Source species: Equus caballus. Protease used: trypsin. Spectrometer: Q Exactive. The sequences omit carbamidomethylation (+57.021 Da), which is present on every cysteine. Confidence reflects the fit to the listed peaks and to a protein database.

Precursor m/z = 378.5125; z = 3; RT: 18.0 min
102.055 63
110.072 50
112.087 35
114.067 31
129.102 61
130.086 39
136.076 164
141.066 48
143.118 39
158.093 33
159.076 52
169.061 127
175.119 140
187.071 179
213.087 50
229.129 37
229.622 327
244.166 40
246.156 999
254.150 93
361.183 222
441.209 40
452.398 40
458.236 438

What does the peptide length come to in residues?
A total of 9 residues.

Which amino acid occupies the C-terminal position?
Arginine, written R.

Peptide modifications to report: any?
Yes. To be listed: oxidation on M1.

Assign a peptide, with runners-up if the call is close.
M(+15.99)ARDWPDAR
Chance of being right: 90%
Lower-ranked matches: MARDW(+15.99)PDAR, 5%
Positional isomers that this scan does not fully resolve.

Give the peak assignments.
175.12 -> y1; 246.16 -> y2; 361.18 -> y3; 458.24 -> y4; 229.62 -> y4 2+; 158.09 -> y1-NH3; 229.13 -> y2-NH3; 441.21 -> y4-NH3; 159.08 -> DA-CO internal; 187.07 -> DA internal; 213.09 -> PD internal; 112.09 -> immonium R-NH3

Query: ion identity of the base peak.
mz=246.156; ion=y2; description=the last 2 residues (AR), charge 1+

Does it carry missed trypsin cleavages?
1 skipped, after R3.